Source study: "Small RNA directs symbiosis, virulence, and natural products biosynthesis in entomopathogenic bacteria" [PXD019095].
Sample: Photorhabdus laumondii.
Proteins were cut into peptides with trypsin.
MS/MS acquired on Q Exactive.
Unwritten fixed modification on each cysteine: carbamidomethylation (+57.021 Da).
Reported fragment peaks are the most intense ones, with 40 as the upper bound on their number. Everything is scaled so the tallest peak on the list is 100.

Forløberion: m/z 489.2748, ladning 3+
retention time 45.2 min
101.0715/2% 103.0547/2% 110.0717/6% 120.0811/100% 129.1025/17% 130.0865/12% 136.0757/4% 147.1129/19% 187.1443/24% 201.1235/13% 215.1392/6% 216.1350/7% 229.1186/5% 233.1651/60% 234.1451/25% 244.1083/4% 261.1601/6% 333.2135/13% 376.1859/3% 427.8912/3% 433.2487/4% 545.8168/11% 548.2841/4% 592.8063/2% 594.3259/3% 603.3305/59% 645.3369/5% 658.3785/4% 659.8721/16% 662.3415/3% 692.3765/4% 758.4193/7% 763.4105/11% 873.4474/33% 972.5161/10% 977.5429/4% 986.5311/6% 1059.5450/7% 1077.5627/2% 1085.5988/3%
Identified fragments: 120.0811 imm F, 129.1025 y1-H2O, 130.0865 y1-NH3, 136.0757 imm Y, 147.1129 y1, 201.1235 internal ID-CO, 216.1350 y2-H2O, 229.1186 internal ID, 233.1651 a2, 234.1451 y2, 261.1601 b2, 333.2135 y3, 376.1859 b3, 545.8168 y9^2, 548.2841 internal DIYR, 594.3259 y10-H2O^2, 603.3305 y10^2, 658.3785 y6, 659.8721 y11^2, 977.5429 y8
Hits:
1. FIDIYRPIDVSK (confidence 99%)
Modifications: none; Formula: C69H108N16O19; Precursor error: +3.3 ppm; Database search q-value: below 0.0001; Order not fixed by the main ion series: Y5-R6, P7-D9